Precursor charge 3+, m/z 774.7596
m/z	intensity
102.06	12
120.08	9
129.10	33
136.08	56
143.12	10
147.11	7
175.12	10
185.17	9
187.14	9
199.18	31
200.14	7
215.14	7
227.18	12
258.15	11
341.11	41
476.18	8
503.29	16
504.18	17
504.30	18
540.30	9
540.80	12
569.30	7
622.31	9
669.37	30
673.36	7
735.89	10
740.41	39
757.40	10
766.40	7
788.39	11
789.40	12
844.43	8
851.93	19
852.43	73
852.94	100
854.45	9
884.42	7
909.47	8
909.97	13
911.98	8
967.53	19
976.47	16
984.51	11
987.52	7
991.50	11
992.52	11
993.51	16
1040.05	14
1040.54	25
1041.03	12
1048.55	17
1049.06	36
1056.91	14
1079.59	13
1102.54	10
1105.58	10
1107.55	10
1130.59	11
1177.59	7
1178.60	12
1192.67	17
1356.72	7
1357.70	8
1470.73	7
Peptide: IIQQVRPDEIYNLAAQSHVK
ID confidence: very likely, 90%
Close rivals: none in contention
Mods: none; Molecular formula: C103H168N30O31; Calculated mass: 2321.2492 Da; Mass error: +3.4 ppm; Intensity explained: 41%; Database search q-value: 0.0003; Order taken from the database: Q4-E9, N12-L13, A15-V19
Fragment matches: 102.06: imm(E), 129.10: y1-H2O, 136.08: imm(Y), 147.11: y1, 199.18: a2, 227.18: b2, 540.30: b9²⁺, 540.80: b9²⁺ 13C, 669.37: y6, 740.41: y7, 854.45: b15-NH3²⁺, 911.98: y16-NH3²⁺, 967.53: y9, 984.51: y17²⁺, 1040.05: y18-NH3²⁺, 1040.54: y18-NH3²⁺ 13C, 1048.55: y18²⁺, 1049.06: y18²⁺ 13C, 1079.59: b9, 1130.59: y10, 1192.67: b10, 1470.73: y13-NH3

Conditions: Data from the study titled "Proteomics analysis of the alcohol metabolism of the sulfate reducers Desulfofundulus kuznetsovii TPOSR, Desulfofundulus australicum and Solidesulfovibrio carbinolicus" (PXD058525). Conditions of this sample: material: cells; genotype: wild type; treatment: electron donor: methanol; dose: 20 mM; medium: sulfate basal medium with cobalt and vitamin B12; time: mid-exponential phase. Digested with trypsin. Acquisition: HCD on Orbitrap Exploris 480.